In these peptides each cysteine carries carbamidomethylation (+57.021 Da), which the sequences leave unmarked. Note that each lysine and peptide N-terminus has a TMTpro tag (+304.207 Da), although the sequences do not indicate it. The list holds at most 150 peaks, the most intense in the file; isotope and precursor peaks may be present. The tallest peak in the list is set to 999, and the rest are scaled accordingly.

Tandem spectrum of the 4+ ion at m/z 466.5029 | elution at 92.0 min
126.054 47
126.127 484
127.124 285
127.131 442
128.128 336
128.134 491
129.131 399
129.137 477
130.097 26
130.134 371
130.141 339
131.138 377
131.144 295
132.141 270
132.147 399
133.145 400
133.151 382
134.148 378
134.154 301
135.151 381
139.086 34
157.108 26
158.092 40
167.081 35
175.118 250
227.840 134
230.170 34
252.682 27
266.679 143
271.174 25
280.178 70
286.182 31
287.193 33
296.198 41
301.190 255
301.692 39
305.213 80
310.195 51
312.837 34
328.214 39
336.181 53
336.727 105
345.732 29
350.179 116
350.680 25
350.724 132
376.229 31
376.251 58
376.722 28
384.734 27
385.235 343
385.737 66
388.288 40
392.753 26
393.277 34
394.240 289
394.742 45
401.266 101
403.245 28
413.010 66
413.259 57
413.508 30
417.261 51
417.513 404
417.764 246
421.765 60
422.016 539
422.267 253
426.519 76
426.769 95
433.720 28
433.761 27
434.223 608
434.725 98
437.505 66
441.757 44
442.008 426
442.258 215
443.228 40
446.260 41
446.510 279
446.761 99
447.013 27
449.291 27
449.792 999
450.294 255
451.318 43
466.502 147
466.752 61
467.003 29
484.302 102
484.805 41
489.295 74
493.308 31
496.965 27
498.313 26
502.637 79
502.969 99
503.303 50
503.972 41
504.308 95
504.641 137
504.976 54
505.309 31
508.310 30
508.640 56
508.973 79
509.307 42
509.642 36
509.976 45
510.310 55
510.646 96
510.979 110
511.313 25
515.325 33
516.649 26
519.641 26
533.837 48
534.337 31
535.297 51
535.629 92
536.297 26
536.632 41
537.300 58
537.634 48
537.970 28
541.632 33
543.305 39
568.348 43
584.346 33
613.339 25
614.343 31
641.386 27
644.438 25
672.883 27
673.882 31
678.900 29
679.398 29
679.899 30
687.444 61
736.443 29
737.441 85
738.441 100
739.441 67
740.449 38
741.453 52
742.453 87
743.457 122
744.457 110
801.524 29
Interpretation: ARS[+79.9663]VS[+79.9663]PPPKR, probability 99%
Monoisotopic mass: 1861.9826 Da; Precursor mass error: -0.0 ppm; Intensity explained: 61%; Backbone bonds with an ion: 6 of 9; Protein match: Serine/arginine-rich splicing factor 6 (SRSF6, Q13247); Measured neutral mass: 1861.982 Da; Residues whose order the peaks leave open: V4-S5, P7-K9
Annotated peaks:
mz,ion
175.12,y1
801.52,y4
401.27,y4^2
449.79,y5^2
376.25,b1
266.68,b2^2
350.18,b3^2
157.11,y1-H2O
158.09,y1-NH3
687.44,y3-NH3
392.75,y4-NH3^2
484.30,y6-H3PO4^2
533.84,y7-H3PO4^2
515.33,b2-NH3
301.19,b3-H3PO4^2
350.72,b4-H3PO4^2
434.22,b5-H3PO4^2
442.01,parent-H3PO4^4
466.50,parent^4
305.21,whole tag
126.13,reporter ion
127.12,reporter ion
127.13,reporter ion
128.13,reporter ion
128.13,reporter ion
129.13,reporter ion
129.14,reporter ion
130.13,reporter ion
130.14,reporter ion
131.14,reporter ion
131.14,reporter ion
132.14,reporter ion
132.15,reporter ion
133.15,reporter ion
133.15,reporter ion
134.15,reporter ion
134.15,reporter ion
135.15,reporter ion
301.69,b3-H3PO4^2 M+1
350.68,b3^2 M+1
434.73,b5-H3PO4^2 M+1
442.26,parent-H3PO4^4 M+1
450.29,y5^2 M+1
466.75,parent^4 M+1
467.00,parent^4 M+2
484.81,y6-H3PO4^2 M+1
534.34,y7-H3PO4^2 M+1

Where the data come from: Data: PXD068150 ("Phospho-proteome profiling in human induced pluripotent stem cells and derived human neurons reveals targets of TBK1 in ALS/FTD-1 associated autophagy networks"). Derived from Homo sapiens. Conditions of this sample: method: TMTpro 18-plex, Orbitrap HCD MS2. Protease for the digest: trypsin. Dissociation method: HCD.